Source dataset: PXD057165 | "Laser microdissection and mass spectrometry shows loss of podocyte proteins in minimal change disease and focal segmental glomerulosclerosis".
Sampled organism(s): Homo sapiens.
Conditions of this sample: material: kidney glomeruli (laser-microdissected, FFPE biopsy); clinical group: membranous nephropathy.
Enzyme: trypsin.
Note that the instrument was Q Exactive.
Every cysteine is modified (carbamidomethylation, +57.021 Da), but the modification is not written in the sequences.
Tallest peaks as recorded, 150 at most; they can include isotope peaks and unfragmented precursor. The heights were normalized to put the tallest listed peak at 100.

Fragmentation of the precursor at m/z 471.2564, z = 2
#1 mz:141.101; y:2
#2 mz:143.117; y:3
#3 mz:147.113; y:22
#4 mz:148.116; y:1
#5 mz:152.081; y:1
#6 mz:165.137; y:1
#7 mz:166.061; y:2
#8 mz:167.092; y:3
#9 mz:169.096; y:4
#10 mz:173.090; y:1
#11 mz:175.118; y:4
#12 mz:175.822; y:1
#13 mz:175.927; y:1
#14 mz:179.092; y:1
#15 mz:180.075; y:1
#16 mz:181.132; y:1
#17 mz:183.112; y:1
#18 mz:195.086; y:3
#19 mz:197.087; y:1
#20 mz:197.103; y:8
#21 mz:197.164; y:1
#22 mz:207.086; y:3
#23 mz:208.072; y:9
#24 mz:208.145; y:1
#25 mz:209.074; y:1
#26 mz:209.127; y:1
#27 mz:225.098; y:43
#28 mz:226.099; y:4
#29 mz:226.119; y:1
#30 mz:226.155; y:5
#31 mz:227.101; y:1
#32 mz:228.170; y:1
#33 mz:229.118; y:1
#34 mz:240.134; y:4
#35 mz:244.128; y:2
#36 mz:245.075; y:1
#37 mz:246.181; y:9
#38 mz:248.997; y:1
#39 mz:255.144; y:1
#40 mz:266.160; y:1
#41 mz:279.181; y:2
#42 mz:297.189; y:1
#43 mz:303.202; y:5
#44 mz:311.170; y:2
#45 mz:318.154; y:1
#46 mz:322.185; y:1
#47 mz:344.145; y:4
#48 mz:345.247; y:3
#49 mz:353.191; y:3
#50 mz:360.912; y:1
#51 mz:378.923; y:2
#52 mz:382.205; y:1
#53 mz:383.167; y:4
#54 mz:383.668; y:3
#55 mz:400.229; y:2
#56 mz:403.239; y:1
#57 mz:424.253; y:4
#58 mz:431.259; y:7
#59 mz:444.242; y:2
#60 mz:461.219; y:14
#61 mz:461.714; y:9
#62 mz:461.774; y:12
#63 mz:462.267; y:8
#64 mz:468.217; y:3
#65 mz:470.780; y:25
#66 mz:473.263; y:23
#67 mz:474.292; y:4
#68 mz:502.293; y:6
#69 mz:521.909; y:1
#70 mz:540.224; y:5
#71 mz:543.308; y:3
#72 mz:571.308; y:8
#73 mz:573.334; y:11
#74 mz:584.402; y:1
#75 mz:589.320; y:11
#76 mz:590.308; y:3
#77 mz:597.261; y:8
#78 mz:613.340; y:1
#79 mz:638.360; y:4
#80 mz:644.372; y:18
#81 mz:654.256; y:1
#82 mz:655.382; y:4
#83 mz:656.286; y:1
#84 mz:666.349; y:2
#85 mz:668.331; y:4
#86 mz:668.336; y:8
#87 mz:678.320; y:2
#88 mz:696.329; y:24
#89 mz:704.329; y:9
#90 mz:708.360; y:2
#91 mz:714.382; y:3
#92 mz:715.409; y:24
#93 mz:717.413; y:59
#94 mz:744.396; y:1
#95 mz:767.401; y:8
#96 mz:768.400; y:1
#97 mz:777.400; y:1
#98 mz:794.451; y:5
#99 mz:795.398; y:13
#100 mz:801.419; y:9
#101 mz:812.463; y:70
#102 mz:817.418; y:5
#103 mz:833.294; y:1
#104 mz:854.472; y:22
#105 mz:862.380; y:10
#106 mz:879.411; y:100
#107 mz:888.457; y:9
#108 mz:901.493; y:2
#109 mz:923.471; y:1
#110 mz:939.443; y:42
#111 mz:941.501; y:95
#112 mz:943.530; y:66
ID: SHKDEVVK (confident)
Modifications: none; Formula: C40H68N12O14; Monoisotopic mass: 940.4978 Da; Cleavages seen: 7 of 7; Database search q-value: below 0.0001; Neutral mass: 940.498 Da; Stretches of unproven order: none
Peak identities: 147.113 y1 | 148.116 y1 M+1 | 197.103 a2 | 207.086 b2-H2O | 225.098 b2 | 226.099 b2 M+1 | 227.101 b2 M+2 | 228.170 y2-H2O | 246.181 y2 | 344.145 internal DEV | 345.247 y3 | 353.191 b3 | 468.217 b4 | 474.292 y4 | 571.308 y5-H2O | 589.320 y5 | 597.261 b5 | 668.336 a6 | 678.320 b6-H2O | 696.329 b6 | 717.413 y6 | 767.401 a7 | 768.400 a7 M+1 | 795.398 b7 | 854.472 y7 | 941.501 prec